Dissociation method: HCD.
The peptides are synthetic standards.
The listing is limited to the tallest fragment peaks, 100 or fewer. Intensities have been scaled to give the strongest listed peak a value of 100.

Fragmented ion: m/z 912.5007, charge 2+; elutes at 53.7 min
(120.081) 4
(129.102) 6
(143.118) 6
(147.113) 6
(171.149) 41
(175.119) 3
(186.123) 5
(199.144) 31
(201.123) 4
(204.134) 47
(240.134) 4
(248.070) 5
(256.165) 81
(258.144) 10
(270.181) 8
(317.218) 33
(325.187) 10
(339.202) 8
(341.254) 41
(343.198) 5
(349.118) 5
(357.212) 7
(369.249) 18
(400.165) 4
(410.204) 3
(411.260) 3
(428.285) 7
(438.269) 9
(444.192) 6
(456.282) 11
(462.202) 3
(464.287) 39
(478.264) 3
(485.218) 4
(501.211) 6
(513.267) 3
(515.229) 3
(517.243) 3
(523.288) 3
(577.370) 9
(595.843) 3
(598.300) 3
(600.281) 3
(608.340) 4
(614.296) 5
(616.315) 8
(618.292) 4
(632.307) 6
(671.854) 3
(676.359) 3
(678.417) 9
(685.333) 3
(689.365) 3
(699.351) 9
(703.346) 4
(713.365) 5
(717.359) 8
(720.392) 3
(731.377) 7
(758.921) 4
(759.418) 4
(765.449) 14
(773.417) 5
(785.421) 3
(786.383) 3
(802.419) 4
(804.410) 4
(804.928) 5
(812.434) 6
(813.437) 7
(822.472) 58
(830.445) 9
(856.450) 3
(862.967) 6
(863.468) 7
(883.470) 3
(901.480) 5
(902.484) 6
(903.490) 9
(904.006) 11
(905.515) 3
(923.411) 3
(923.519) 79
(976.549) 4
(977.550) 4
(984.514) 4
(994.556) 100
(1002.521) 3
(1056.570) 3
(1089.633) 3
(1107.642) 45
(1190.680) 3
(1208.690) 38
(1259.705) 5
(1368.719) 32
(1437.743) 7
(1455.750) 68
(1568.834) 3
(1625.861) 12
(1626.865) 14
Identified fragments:
- 120.081: immonium F
- 129.102: y_1-H2O
- 147.113: y_1
- 171.149: a_2
- 186.123: y_2-H2O
- 199.144: b_2
- 201.123: int LS
- 204.134: y_2
- 240.134: int GLS-H2O
- 248.070: int SC[Carbamidomethyl]
- 256.165: b_3
- 258.144: int GLS
- 270.181: int VGL
- 317.218: y_3
- 341.254: a_4
- 343.198: int LATG
- 349.118: int SC[Carbamidomethyl]T
- 357.212: int VGLS
- 369.249: b_4
- 428.285: a_5
- 438.269: b_5-H2O
- 456.282: b_5
- 462.202: int LSC[Carbamidomethyl]T
- 464.287: y_4
- 577.370: y_5
- 595.843: y_12-H2O 2+
- 598.300: b_6-H2O
- 616.315: b_6
- 678.417: y_6
- 689.365: a_7
- 699.351: b_7-H2O
- 717.359: b_7
- 765.449: y_7
- 812.434: b_8-H2O
- 813.437: y_16 2+
- 822.472: y_8
- 830.445: b_8
- 862.967: y_17 2+
- 863.468: y_17 2+ iso1
- 883.470: b_9-H2O
- 901.480: b_9
- 903.490: precursor-H2O 2+
- 905.515: y_9-H2O
- 923.519: y_9
- 976.549: y_10-H2O
- 977.550: y_10-H2O iso1
- 984.514: b_10-H2O
- 994.556: y_10
- 1002.521: b_10
- 1089.633: y_11-H2O
- 1107.642: y_11
- 1190.680: y_12-H2O
- 1208.690: y_12
- 1368.719: y_13
- 1437.743: y_14-H2O
- 1455.750: y_14
- 1568.834: y_15
- 1625.861: y_16
- 1626.865: y_16 iso1
Leading candidate: VVGLSC[Carbamidomethyl]TLATGSTLFLGK, probability 99%
Modified residues: carbamidomethylation on C6
Calculated mass: 1822.9863 Da
Error: +0.3 ppm
Share of listed intensity explained: 85%
Order not shown by the fragments: none